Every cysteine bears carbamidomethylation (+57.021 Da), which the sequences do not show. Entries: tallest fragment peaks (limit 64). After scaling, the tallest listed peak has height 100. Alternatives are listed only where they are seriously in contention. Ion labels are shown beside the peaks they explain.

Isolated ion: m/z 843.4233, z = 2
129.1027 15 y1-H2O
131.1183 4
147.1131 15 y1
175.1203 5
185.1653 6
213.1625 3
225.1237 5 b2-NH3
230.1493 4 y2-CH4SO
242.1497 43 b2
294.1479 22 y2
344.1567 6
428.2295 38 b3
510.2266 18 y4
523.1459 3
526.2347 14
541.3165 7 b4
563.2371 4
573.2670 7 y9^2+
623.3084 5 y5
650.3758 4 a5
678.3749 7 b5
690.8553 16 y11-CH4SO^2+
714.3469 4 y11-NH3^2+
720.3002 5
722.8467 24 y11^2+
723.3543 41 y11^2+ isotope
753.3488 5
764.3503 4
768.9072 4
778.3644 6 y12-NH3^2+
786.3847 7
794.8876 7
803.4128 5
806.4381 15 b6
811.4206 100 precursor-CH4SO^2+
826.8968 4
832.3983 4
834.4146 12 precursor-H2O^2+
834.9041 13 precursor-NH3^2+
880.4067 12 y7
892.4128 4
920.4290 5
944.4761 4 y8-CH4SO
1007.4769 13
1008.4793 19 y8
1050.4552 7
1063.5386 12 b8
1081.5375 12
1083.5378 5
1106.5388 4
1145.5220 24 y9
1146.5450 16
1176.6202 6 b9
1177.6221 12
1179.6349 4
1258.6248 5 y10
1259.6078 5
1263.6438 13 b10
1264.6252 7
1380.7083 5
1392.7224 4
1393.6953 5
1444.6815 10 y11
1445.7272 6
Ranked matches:
* LQWLHQQELSEM(+15.99)K, secure
Elemental formula: C74H116N20O23S
Calculated monoisotopic mass: 1684.8243 Da
Matched intensity: 72%
Bond coverage: 10 of 12
Protein's organism: Homo sapiens
Neutral mass: 1684.832 Da
Residues whose order the peaks leave open: L1-Q2, Q7-E8

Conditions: This sample is of Homo sapiens origin. Digestion enzyme: trypsin. Fragmentation = HCD.